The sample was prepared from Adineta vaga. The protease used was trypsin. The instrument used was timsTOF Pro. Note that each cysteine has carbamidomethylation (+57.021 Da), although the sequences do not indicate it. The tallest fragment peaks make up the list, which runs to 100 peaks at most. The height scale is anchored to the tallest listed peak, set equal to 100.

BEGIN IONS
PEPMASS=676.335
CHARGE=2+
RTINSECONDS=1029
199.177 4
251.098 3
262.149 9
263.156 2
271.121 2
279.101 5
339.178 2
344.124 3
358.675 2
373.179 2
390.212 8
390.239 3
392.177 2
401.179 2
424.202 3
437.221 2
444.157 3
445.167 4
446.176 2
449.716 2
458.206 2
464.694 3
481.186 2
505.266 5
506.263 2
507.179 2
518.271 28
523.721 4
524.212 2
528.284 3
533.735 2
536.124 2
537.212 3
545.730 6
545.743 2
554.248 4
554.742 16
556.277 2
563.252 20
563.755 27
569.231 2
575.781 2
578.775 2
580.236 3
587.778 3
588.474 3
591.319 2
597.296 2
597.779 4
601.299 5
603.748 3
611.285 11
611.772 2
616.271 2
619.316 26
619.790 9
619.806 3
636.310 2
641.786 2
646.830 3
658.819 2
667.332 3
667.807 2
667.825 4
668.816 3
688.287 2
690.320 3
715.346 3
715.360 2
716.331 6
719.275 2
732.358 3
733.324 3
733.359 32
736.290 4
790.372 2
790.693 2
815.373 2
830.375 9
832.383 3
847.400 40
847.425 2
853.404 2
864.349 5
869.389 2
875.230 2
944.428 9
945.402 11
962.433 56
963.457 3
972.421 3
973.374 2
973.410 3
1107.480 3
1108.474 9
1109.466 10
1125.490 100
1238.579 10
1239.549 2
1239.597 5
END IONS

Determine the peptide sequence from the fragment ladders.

Precursor record: m/z 676.335 | charge 2+ | neutral mass 1350.655 Da.

y series (read from the C-terminus; start 19.018, water plus a proton):
y2 262.149: +243.131 = a gap that fits D + K, or R + S (order open)
y3 390.212: +128.063 = Q
y4 518.271: +128.059 = Q
y? 847.400: +329.129 = an unassigned stretch
y? 962.433: +115.033 = D
y? 1125.490: +163.057 = Y
y? 1238.579: +113.089 = L/I
Subtract the last y ion from the whole peptide (MH+): 113.08 = L/I

b series, read from the N-terminus, starting from a proton (1.007):
b? 390.239: +389.232 = an unassigned stretch
b? 505.266: +115.027 = D
b? 619.316: +114.050 = N
b? 733.359: +114.043 = N

Across the two ladders, b 733.359 to the complement of y 518.271: 101.04 = T

From these steps alone: LLYDNNTQQ[243.131]. L is written for L/I.

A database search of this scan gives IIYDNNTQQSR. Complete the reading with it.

Gap 243.131 -> SR (243.133)
Its calculated mass is 1350.653 Da, and the precursor gives 1350.655.

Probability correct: 0.99
Assignments: 262.149 (y2+); 390.212 (y3+); 518.271 (y4+); 847.400 (y7+); 424.202 (y7++); 962.433 (y8+); 1125.490 (y9+); 563.252 (y9++); 1238.579 (y10+); 619.790 (y10++); 390.239 (b3+); 505.266 (b4+); 619.316 (b5+); 733.359 (b6+); 373.179 (y3-NH3+); 358.675 (y6-NH3++); 830.375 (y7-NH3+); 944.428 (y8-H2O+); 945.402 (y8-NH3+); 1107.480 (y9-H2O+); 1108.474 (y9-NH3+); 554.248 (y9-H2O++); 554.742 (y9-NH3++); 611.285 (y10-NH3++); 601.299 (b5-H2O+); 715.346 (b6-H2O+); 716.331 (b6-NH3+); 199.177 (a2+); 591.319 (a5+); 667.332 (precursor-H2O++); 667.825 (precursor-NH3++); 279.101 (int YD); 445.167 (int DNNT); 563.755 (y9++ M+1)